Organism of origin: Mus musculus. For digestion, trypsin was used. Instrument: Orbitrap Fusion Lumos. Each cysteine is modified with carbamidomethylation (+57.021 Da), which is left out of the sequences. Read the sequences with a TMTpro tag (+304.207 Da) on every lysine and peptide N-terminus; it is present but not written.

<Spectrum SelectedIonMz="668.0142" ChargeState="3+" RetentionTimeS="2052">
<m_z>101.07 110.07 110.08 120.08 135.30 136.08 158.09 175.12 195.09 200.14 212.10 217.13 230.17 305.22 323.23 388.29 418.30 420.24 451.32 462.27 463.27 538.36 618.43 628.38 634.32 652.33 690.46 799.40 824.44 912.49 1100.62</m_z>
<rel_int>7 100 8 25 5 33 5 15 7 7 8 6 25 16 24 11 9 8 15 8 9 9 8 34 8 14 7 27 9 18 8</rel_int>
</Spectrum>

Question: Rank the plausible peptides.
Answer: {"DMTFLHEGNDSK": "99%"}

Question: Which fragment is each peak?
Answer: 451.32 = y1, 538.36 = y2, 824.44 = y5, 420.24 = b1, 652.33 = b3, 799.40 = b4, 912.49 = b5, 634.32 = b3-H2O, 110.07 = immonium H, 120.08 = immonium F, 305.22 = cleaved tag

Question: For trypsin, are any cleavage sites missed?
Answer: It has none.

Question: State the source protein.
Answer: Rap guanine nucleotide exchange factor (GEF) 6 (Rapgef6, Q5NCJ1), residues 1019 to 1030.

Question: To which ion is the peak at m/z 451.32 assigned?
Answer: The signal at m/z 451.32 corresponds to y1, namely the last residue (K), charge 1+.